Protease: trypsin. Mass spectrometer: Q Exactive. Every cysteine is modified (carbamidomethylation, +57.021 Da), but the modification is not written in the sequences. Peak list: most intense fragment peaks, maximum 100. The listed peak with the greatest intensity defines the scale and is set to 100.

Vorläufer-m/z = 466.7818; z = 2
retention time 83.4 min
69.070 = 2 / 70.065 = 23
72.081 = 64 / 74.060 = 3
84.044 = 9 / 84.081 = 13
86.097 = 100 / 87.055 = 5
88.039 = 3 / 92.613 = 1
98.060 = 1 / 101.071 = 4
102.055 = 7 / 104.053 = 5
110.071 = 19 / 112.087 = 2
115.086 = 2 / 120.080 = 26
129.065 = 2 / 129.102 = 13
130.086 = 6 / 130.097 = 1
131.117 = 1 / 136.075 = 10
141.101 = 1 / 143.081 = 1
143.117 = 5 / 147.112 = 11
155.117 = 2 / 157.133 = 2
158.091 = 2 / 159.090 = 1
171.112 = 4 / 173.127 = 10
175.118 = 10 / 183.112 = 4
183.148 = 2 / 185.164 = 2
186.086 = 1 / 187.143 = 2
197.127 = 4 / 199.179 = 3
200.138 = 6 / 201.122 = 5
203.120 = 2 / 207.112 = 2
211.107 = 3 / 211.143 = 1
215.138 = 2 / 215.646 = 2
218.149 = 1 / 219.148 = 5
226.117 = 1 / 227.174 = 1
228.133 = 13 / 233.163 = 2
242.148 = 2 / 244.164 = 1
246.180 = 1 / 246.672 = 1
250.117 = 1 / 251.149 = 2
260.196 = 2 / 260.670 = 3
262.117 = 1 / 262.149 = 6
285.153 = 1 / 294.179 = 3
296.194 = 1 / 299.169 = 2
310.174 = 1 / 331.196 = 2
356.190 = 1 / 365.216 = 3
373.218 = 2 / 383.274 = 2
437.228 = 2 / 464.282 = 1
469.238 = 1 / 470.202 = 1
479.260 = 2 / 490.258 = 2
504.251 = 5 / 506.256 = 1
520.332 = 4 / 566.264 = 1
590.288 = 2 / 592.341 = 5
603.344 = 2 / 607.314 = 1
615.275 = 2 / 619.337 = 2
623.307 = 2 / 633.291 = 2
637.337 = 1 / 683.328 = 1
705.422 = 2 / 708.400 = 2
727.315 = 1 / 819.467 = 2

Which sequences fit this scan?
INIGAVAFK
Probability correct: 0.99

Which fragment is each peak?
147.112 y1 | 294.179 y2 | 365.216 y3 | 464.282 y4 | 592.341 y6 | 705.422 y7 | 819.467 y8 | 228.133 b2 | 129.102 y1-H2O | 130.086 y1-NH3 | 211.107 b2-NH3 | 200.138 a2 | 101.071 internal GA-CO | 129.065 internal GA | 143.117 internal IG-CO | 171.112 internal IG | 242.148 internal IGA | 285.153 internal NIG | 299.169 internal GAVA | 356.190 internal NIGA | 72.081 V immonium | 84.081 K-NH3 immonium | 86.097 L/I immonium | 87.055 N immonium | 120.080 F immonium

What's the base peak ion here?
Peak at m/z 86.097, assigned L/I immonium: the immonium ion of leucine or isoleucine.

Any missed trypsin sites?
The peptide contains none.